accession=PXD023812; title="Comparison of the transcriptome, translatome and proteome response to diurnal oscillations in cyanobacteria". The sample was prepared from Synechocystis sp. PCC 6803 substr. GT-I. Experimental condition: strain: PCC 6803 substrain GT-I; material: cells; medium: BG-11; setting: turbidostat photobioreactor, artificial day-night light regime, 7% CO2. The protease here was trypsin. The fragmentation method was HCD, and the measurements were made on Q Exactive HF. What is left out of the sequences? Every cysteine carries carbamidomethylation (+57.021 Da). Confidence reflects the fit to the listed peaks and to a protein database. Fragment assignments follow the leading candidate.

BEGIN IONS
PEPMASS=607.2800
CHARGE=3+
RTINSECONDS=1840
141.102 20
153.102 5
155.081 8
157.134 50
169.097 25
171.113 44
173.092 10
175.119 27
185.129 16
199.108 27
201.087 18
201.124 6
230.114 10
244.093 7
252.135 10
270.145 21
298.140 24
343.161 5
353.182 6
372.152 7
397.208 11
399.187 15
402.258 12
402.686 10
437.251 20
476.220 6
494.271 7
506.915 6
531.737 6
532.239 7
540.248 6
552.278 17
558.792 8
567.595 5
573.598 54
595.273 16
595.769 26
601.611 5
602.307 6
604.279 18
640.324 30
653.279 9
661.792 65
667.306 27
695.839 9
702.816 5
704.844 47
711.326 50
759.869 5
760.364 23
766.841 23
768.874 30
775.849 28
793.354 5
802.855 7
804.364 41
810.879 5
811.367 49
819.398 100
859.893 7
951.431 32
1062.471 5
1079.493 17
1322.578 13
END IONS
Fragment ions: y1 175.119, y3 437.251, y4 552.278, y5 667.306, y6 804.364, y6^2 402.686, y7 951.431, y7^2 476.220, y8 1079.493, y8^2 540.248, y9^2 604.279, y10 1322.578, y10^2 661.792, y11^2 711.326, y12^2 775.849, y13^2 811.367, y14^2 859.893, y14^3 573.598, b2 199.108, b3 270.145, b4 399.187, y8-17 1062.471, y8-17^2 531.737, y9-17^2 595.769, y10-17^2 653.279, y11-17^2 702.816, y12-18^2 766.841, y13-17^2 802.855, b3-18 252.135, b6-18 595.273, a2 171.113, p-17^3 601.611, internal PA-28 141.102, internal PA 169.097, internal AE-28 173.092, internal AE 201.087, internal N[Deamidated]Q 244.093, internal PAE 298.140, internal VN[Deamidated]Q 343.161, internal N[Deamidated]QQ 372.152, internal PAEV 397.208, y8-17^2 iso1 532.239
Best match: TPAEVN[Deamidated]QQFHDDYVR (98%)
Elemental formula: C79H114N22O28; Theoretical neutral mass: 1818.8173 Da; Explained intensity: 68%; Bonds covered: 13 of 14; Source protein: phosphoglycerate mutase (2,3-diphosphoglycerate-dependent) (sll0395, Q55734)